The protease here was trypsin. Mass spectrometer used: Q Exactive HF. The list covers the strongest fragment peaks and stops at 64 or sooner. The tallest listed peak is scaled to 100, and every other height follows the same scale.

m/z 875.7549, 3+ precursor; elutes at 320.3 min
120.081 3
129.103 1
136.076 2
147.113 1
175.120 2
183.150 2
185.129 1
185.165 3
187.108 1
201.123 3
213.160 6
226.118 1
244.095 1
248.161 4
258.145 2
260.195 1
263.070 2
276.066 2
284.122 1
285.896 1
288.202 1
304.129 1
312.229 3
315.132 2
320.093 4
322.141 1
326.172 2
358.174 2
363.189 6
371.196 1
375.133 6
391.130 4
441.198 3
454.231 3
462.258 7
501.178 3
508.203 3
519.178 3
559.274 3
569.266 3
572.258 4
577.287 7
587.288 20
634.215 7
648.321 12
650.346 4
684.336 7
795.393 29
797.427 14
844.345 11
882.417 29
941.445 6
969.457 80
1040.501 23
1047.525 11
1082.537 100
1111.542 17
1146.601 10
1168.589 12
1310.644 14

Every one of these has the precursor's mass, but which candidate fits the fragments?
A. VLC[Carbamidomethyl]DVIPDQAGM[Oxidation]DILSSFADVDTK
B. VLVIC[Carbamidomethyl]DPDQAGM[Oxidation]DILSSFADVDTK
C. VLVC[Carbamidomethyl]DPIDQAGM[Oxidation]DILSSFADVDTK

Best fit: C

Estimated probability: 0.99
Fragment annotation:
120.081  imm. F
129.103  y1-H2O
147.113  y1
185.165  a2
201.123  internal LS
213.160  b2
244.095  internal DQ
248.161  y2
263.070  internal M[Oxidation]D
276.066  internal C[Carbamidomethyl]D
304.129  internal SSF-H2O
312.229  b3
315.132  internal DQA
320.093  internal GM[Oxidation]D
322.141  internal SSF
326.172  internal DPI
363.189  y3
375.133  internal VC[Carbamidomethyl]D
391.130  internal AGM[Oxidation]D
441.198  internal DPID
454.231  internal PIDQ
462.258  y4
559.274  y5-H2O
569.266  b5-H2O
577.287  y5
587.288  b5
648.321  y6
684.336  b6
795.393  y7
797.427  b7
882.417  y8
969.457  y9
1040.501  b9
1082.537  y10
1111.542  b10
1168.589  b11
1310.644  y12